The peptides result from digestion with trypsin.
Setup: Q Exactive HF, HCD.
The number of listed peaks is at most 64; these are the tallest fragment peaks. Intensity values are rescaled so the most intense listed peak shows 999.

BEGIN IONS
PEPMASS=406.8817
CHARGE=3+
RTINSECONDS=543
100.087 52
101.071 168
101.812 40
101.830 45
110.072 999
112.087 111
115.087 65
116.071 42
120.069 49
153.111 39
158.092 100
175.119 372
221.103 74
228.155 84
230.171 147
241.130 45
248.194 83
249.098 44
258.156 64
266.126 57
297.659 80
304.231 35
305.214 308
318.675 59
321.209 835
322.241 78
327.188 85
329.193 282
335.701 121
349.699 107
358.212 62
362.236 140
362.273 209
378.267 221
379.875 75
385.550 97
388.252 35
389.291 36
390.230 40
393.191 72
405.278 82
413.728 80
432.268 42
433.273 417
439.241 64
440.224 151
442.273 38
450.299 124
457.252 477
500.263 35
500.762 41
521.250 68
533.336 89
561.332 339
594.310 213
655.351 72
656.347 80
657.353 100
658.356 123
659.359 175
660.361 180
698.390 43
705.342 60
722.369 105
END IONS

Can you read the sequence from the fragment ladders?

Given a precursor m/z of 406.8817 and a charge of 3+, the neutral mass equals 1217.623 Da.

We read the y series from the C-terminus, starting from water plus a proton (19.018):
y1 175.119: +156.101 = R
y3 393.191: +218.072 = possibly A + M(+15.99), or M + S (order not shown)
y4 521.250: +128.059 = Q
What remains between the final y ion and the whole peptide (MH+)? 697.38 = a gap, not read here

b ions read from the N-terminal end; the starting point is a proton (1.007):
b1 433.273: +432.266 = Q with the terminal +304.21
b2 561.332: +128.059 = Q
b3 698.390: +137.058 = H

That gives (tmtpro)-QQHQ<218.072>R; these steps do not settle the rest.

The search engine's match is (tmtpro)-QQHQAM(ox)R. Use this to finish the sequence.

218.072 = AM(ox) (calculated 218.073)
Total: 1217.626 Da calculated, 1217.623 Da from the precursor.

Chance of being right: 98%
Matched peaks: imm Q = 101.071 | imm H = 110.072 | imm R-17 = 112.087 | y1-17 = 158.092 | y1 = 175.119 | y2-64 = 258.156 | intact tag = 305.214 | y3-64 = 329.193 | b3^2 = 349.699 | precursor-64^3 = 385.550 | y3 = 393.191 | a1 = 405.278 | b4^2 = 413.728 | b1 = 433.273 | y4-64 = 457.252 | y4 = 521.250 | a2 = 533.336 | b2 = 561.332 | y5-64 = 594.310 | b3 = 698.390 | y6-64 = 722.369